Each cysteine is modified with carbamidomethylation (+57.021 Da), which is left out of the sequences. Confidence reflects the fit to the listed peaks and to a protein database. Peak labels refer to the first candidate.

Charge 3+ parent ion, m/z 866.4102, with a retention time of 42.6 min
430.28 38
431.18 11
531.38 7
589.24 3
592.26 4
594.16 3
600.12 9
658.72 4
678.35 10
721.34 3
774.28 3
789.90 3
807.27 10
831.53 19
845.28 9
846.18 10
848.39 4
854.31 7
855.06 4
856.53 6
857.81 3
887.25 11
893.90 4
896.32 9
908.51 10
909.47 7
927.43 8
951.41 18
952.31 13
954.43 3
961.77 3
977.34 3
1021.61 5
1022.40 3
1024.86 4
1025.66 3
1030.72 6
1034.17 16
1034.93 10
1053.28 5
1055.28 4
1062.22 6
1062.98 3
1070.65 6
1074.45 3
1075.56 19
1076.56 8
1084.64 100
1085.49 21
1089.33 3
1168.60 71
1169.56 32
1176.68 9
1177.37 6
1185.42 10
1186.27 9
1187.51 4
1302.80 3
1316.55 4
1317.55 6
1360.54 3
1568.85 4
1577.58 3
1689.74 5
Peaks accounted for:
ion	m/z
y3+ +WPK	430.28
y4+ +T	531.38
y5+ +F	678.35
y6+ +E	807.27
y7+ +T	908.51
y8+ +L	1021.61
y20++	1185.42
b9+	927.43
b10+ +F	1074.45
b12+ +LE	1316.55
b12++	658.72
b15+ +MEL	1689.74
b15++	845.28
b16++ +T	896.32
b18++ +EF	1034.17
b19++ +T	1084.64
y20-H2O++	1176.68
b19-H2O++	1075.56
b20-H2O++	1168.60
y15++ or b17-H2O++	951.41
y3+ 13C	431.18
Top hit: VQGEDAPTEFLEMELTEFTWPK 99%
Mods: none | Theoretical neutral mass: 2596.2043 Da | Explained intensity: 57% | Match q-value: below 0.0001 | Precursor neutral mass: 2596.209 Da | Order not fixed by the main ion series: V1-Q2, G3-E9, L11-E12, M13-E14, W20-K22

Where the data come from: Derived from Eubacterium limosum. Proteome of Eubacterium limosum grown on gamma-butyrobetaine to identify enzymes for its demethylation. Four biological replicate cultures were analyzed; comparison to lactate-grown cells comes from earlier datasets. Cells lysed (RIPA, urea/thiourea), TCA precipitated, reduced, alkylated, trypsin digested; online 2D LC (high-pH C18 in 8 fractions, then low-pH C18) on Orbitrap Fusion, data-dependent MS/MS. Recorded for this sample: strain: ATCC 8486; genome: CP019962.1; material: cells; treatment: gamma-butyrobetaine as growth substrate; dose: 50 mM; medium: defined anaerobic low salt medium. Proteolysis was carried out with trypsin. Spectra were acquired on Orbitrap Fusion. Fragment m/z values are accurate only to about 0.5.